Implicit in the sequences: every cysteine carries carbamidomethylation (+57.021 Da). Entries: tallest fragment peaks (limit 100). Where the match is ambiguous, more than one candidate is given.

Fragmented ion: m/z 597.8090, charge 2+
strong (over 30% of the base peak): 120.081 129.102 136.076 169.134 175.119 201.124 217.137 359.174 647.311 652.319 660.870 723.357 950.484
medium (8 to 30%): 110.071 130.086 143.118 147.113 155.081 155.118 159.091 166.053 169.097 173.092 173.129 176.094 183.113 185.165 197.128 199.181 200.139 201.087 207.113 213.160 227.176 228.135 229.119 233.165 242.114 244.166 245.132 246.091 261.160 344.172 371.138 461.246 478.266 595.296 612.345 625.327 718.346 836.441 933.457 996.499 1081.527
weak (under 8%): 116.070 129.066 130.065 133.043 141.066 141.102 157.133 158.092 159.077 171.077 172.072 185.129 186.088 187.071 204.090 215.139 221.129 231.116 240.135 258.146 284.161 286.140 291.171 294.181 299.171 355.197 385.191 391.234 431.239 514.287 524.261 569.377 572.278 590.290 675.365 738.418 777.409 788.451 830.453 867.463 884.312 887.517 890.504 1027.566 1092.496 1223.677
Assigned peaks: 175.119 y1 +R, 524.261 y3 +YW, 595.296 y4 +A, 652.319 y5 +G, 723.357 y6 +A, 836.441 y7 +L, 950.484 y8 +N, 1081.527 y9 +M, 245.132 b2 +LM, 359.174 b3 +N, 158.092 y1-NH3, 344.172 y2-NH3, 933.457 y8-NH3, 217.137 a2, 299.171 NLA internal, 136.076 immonium Y, 159.091 immonium W
Possible peptides:
- LMNLAGAYWR (confident)
Modifications: none | Precursor error: +1.6 ppm | Cleavages seen: 8 of 9 | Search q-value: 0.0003 | Precursor neutral mass: 1193.603 Da | Residues whose order the peaks leave open: Y8-W9
Likely interfering peptide: AEEELFSFPK (2+), giving 147.113 y1, 201.087 b2, 244.166 y2, 391.234 y3, 478.266 y4, 738.418 y6, 867.463 y7, 996.499 y8

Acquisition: The proteins were cleaved with trypsin. Fragment spectra were generated by HCD and measured on Orbitrap Exploris 480.